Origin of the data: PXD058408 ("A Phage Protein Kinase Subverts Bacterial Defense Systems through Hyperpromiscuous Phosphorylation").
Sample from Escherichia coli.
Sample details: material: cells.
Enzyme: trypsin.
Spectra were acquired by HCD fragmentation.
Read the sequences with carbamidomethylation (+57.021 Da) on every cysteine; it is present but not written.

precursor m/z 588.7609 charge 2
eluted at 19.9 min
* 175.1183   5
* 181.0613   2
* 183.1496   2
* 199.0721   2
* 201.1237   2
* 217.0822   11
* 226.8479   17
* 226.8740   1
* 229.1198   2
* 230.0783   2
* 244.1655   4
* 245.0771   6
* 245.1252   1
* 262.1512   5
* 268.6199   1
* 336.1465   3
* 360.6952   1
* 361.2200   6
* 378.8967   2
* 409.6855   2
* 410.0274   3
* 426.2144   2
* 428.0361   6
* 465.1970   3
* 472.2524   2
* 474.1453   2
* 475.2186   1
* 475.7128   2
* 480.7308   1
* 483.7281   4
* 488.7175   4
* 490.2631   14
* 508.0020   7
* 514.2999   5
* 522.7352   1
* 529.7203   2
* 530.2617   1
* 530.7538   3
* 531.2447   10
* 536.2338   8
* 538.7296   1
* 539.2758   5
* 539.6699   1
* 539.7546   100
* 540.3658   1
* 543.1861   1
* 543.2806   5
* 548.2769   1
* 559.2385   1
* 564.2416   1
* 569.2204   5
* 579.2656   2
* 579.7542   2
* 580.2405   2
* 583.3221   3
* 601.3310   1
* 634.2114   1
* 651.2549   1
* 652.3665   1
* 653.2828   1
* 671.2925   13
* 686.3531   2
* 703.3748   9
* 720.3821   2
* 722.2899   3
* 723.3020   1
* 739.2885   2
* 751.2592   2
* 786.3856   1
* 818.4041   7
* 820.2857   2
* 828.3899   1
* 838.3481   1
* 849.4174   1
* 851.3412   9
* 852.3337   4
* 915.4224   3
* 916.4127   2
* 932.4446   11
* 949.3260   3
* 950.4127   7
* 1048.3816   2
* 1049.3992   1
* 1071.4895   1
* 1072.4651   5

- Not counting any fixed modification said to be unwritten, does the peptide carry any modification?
  No modifications to list.

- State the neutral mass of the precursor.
  1175.507 Da, found by subtracting 1.00728 from the m/z and multiplying the difference by 2.

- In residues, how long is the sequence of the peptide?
  10 residues in total.

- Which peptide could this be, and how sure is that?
  DENDNVEVSR
Reliability: secure, 99%

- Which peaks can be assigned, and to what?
    175.1183 y1+
  217.0822 a2+
  245.0771 b2+
  245.1252 y2-NH3+
  262.1512 y2+
  361.2200 y3+
  472.2524 y4-H2O+
  474.1453 b4+
  490.2631 y4+
  522.7352 y9-NH3++
  531.2447 y9++
  579.7542 precursor-H2O++
  686.3531 y6-NH3+
  703.3748 y6+
  818.4041 y7+
  915.4224 y8-NH3+
  932.4446 y8+

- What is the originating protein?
  Serine--tRNA ligase (serS, P0A8L3), residues 116 to 125.

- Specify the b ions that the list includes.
  b2 and b4.

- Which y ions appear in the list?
  y1, y2, y3, y4, y6, y7, y8 and y9.

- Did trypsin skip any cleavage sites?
  None.